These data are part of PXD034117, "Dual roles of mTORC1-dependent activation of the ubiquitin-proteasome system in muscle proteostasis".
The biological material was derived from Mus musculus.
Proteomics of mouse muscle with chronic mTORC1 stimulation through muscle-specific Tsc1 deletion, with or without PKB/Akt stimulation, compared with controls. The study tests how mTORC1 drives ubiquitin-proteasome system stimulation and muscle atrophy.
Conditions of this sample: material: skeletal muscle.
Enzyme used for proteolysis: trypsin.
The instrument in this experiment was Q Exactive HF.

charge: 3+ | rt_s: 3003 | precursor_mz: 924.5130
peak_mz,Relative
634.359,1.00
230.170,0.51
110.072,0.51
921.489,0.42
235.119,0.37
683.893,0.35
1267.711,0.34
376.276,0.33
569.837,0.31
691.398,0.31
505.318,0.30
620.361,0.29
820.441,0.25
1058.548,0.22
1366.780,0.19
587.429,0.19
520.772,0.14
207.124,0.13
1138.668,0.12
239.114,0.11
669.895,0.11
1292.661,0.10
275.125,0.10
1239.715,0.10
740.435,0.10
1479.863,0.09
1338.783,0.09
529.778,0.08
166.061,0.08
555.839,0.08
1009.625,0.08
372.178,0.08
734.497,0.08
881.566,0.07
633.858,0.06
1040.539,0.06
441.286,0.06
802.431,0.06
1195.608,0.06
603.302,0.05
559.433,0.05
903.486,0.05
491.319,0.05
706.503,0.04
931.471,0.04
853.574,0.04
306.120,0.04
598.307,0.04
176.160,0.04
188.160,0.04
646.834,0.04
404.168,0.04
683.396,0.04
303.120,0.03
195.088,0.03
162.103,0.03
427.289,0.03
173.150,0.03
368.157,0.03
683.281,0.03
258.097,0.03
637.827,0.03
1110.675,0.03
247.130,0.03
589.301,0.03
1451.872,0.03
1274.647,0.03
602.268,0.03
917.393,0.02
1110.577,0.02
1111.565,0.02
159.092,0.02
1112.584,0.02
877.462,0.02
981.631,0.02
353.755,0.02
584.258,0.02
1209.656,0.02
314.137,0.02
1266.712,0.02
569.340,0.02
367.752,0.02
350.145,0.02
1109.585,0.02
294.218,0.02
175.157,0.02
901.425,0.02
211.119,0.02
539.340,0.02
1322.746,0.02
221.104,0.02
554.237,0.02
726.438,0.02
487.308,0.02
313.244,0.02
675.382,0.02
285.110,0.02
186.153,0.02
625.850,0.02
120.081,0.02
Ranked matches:
  [TMT6plex]-K[TMT6plex]FFQEEVIPHHTEWEK[TMT6plex]	near certain
Theoretical neutral mass: 2770.5051 Da
Intensity explained: 83%
Protein match: Long-chain specific acyl-CoA dehydrogenase, mitochondrial (Acadl, P51174)
Location: 66-81
Residues the ladder does not order: none
Peak assignments: 110.07 -> imm H; 120.08 -> imm F; 159.09 -> imm W; 207.12 -> int(PH-CO); 211.12 -> int(HT-CO); 221.10 -> int(HT-H2O); 230.17 -> tag ion; 235.12 -> int(PH); 239.11 -> int(HT); 247.13 -> int(HH-CO); 275.13 -> int(HH); 294.22 -> b1++; 350.15 -> int(HTE-H2O); 367.75 -> b2++; 368.16 -> int(HTE); 372.18 -> int(PHH); 376.28 -> y1+; 441.29 -> b3++; 487.31 -> y2-H2O+; 505.32 -> y2+; 520.77 -> y6-H2O++; 529.78 -> y6++; 554.24 -> int(HTEW); 559.43 -> a1+; 569.84 -> b5++; 587.43 -> b1+; 589.30 -> y7-H2O++; 598.31 -> y7++; 602.27 -> int(PHHTE); 625.85 -> b6-NH3++; 634.36 -> b6++; 637.83 -> y8-H2O++; 646.83 -> y8++; 675.38 -> b7-NH3++; 683.89 -> b7++; 691.40 -> y3+; 706.50 -> a2+; 734.50 -> b2+; 740.44 -> b8++; 802.43 -> y4-H2O+; 820.44 -> y4+; 853.57 -> a3+; 881.57 -> b3+; 903.49 -> y5-H2O+; 921.49 -> y5+; 981.63 -> a4+; 1009.63 -> b4+; 1040.54 -> y6-H2O+; 1058.55 -> y6+; 1110.68 -> a5+; 1138.67 -> b5+; 1195.61 -> y7+; 1239.72 -> a6+; 1267.71 -> b6+; 1274.65 -> y8-H2O+; 1292.66 -> y8+; 1338.78 -> a7+; 1366.78 -> b7+; 1451.87 -> a8+; 1479.86 -> b8+